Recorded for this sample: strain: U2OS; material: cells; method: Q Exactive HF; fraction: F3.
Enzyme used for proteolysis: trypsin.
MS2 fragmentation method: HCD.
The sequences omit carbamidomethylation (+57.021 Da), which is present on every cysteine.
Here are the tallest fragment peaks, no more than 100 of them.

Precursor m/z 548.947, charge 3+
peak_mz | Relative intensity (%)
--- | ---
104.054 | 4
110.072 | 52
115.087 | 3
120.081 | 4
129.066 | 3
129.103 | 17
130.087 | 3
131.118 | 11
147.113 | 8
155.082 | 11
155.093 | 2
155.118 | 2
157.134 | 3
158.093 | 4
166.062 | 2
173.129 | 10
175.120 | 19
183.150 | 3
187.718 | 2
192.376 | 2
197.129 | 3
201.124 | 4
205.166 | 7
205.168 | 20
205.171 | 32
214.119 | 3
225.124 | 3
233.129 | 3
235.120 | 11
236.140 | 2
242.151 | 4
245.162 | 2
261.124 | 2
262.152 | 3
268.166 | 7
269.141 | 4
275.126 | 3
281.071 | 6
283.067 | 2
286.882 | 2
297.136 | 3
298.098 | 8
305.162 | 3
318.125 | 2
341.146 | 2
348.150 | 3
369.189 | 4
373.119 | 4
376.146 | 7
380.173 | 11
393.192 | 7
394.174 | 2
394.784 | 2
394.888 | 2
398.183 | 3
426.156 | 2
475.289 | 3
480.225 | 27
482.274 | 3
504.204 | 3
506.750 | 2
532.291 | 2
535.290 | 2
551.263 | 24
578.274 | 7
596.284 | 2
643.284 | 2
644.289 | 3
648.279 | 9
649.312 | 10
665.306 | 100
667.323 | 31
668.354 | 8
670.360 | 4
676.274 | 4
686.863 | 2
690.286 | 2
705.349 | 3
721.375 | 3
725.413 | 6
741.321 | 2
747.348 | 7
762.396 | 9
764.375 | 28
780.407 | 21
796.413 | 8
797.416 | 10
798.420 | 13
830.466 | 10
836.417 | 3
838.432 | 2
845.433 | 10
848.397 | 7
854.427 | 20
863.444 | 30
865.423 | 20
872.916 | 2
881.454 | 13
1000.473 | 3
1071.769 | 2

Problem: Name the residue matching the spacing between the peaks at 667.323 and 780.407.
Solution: The gap comes to 113.084. The residue that fits is leucine or isoleucine (L/I), residue mass 113.084.

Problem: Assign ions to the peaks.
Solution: y1 +R at 175.12, y2 +S at 262.15, y3 +M at 393.19, y4 +S at 480.23, y5 +A at 551.26, y6 +N at 665.31, y7 +V at 764.38, y8 +T at 865.42, b2 +HP at 235.12, b3 +Y at 398.18, b5 +PT at 596.28, b6 +A at 667.32, b7 +L at 780.41, b8 +T at 881.45, y1-NH3 at 158.09, y6-NH3 at 648.28, y7-NH3 at 747.35, y8-NH3 at 848.40, b3-H2O at 380.17, b5-H2O at 578.27, b6-H2O at 649.31, b7-H2O at 762.40, b8-H2O at 863.44, internal TV-CO at 173.13, internal TV at 201.12, internal VN at 214.12, internal PY-CO at 233.13, internal PY at 261.12, imm. M at 104.05, imm. H at 110.07

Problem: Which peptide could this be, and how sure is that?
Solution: HPYPTALTVNASMSR
How sure: high, 99%

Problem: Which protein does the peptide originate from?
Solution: Transcription factor 7-like 2 (TCF7L2, Q9NQB0), residues 278 to 292.

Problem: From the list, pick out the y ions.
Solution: y1, y2, y3, y4, y5, y6, y7 and y8.

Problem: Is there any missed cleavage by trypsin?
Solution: There are none.